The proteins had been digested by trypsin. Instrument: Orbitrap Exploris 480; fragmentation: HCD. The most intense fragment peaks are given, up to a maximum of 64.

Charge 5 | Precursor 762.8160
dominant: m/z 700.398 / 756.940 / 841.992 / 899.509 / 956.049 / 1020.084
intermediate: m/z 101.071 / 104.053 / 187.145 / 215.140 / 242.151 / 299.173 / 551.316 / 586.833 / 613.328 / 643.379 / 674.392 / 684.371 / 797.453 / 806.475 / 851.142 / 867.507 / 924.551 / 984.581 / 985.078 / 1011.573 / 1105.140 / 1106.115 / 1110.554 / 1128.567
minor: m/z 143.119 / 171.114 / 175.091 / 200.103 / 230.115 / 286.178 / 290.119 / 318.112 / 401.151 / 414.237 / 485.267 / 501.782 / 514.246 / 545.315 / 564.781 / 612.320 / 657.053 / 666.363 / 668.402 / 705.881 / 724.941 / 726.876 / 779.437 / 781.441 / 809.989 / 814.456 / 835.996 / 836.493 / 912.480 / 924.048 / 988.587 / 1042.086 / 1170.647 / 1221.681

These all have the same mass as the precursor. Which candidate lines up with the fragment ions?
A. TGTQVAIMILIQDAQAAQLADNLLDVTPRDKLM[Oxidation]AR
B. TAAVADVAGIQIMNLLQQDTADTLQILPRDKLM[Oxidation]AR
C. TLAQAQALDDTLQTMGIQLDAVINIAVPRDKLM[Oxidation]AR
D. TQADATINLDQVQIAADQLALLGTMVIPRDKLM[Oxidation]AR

Option C.

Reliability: confident
Fragment annotation:
501.782,y8++
551.316,y9++
586.833,y10++
643.379,y11++
700.398,y12++
756.940,y13++
806.475,y14++
841.992,y15++
899.509,y16++
956.049,y17++
1020.084,y18++
1105.140,y20++
1170.647,y21++
814.456,y22+++
215.140,b2+
286.178,b3+
414.237,b4+
485.267,b5+
613.328,b6+
684.371,b7+
797.453,b8+
912.480,b9+
1128.567,b11+
668.402,y12-CH4SO++
724.941,y13-CH4SO++
809.989,y15-CH4SO++
867.507,y16-CH4SO++
924.048,y17-CH4SO++
1011.573,y18-NH3++
666.363,b7-H2O+
779.437,b8-H2O+
1110.554,b11-H2O+
187.145,a2+
143.119,internal GI-CO
171.114,internal GI
200.103,internal AQ
230.115,internal QT
242.151,internal LQ
290.119,internal TMG
299.173,internal GIQ
101.071,immonium Q
104.053,immonium M
924.551,y17-CH4SO++ 13C